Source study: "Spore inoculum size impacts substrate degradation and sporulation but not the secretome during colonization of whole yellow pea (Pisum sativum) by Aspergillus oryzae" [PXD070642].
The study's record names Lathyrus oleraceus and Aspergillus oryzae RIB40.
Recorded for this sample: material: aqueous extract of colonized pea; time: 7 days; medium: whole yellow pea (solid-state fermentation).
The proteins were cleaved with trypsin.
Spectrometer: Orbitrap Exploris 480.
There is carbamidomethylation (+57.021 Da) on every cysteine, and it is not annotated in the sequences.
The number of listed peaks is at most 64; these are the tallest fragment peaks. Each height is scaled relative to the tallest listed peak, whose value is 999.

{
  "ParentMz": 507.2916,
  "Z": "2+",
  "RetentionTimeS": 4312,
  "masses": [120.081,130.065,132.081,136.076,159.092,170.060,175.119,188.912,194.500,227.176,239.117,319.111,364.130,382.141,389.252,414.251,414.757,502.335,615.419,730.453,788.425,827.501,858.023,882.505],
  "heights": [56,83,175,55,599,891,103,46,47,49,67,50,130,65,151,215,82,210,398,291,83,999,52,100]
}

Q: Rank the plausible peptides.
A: WPDLLLTR
Confidence: firm

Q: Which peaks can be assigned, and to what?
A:
827.501 → y7
159.092 → immonium W
615.419 → y5
730.453 → y6
414.251 → y7++
502.335 → y4
389.252 → y3
175.119 → y1
227.176 → internal LL

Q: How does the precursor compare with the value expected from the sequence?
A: The deviation from the calculated m/z of 507.2926 is -1.9 ppm.

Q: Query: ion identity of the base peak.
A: m/z 827.501 represents y7, namely the last 7 residues (PDLLLTR), charge 1+.